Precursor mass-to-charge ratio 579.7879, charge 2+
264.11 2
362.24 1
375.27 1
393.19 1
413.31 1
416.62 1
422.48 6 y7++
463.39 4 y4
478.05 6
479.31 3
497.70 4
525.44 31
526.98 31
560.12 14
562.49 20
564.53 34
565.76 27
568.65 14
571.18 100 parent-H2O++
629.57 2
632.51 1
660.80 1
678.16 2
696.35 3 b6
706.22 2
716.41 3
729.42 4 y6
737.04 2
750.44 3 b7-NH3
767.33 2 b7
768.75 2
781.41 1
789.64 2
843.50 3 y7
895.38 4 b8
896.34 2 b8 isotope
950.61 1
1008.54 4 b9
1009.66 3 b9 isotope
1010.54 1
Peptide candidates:
#1 DAENHEAQLK[Label:2H(4)] (0.99)
Elemental formula: C47H71[2H]4N15O19 | Precursor error: -0.2 ppm | Bonds covered: 6 of 9 | Organism: Homo sapiens | Residues whose order the peaks leave open: D1-E3, H5-E6

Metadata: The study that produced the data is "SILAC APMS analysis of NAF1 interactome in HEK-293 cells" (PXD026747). Organism(s): Homo sapiens. Conditions of this sample: strain: Flp-In T-REx 293; material: cells; time: 3 h induction. Proteins were proteolysed with trypsin. Data were collected on LTQ Orbitrap Elite. Fragment masses are of low resolution, good to about 0.5 m/z.